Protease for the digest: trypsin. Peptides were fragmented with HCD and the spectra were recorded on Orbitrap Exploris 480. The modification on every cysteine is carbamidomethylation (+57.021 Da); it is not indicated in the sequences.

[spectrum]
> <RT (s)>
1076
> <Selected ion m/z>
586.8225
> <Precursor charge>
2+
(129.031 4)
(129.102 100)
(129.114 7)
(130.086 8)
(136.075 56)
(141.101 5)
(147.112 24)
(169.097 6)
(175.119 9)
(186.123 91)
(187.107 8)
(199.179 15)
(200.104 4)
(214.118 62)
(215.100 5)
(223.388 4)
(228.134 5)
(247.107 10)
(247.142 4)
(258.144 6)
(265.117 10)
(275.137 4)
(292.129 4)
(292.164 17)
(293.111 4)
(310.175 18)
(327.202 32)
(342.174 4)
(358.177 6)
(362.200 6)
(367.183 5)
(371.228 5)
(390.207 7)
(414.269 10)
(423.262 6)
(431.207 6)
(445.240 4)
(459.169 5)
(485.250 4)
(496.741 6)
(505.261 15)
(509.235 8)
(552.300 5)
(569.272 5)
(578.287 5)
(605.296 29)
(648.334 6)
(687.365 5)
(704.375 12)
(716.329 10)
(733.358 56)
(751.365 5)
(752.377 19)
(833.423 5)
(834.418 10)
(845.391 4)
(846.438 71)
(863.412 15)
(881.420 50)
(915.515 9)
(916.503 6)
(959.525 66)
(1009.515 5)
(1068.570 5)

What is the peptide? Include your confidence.
NVIIQSQQSR
Est. probability: 0.99

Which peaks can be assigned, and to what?
129.11 Imm-R; 175.12 y1; 186.12 a2; 214.12 b2; 310.18 b3-NH3; 327.20 b3; 358.18 y6-H2O(2+); 367.18 y6(2+); 390.21 y3; 423.26 b4-NH3; 605.30 y5; 716.33 y6-NH3; 733.36 y6; 846.44 y7; 959.53 y8

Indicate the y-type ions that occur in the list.
y1, y3, y5, y6, y7 and y8.

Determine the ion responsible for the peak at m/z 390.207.
m/z 390.207 is identified as y3, representing the last 3 residues (QSR), charge 1+.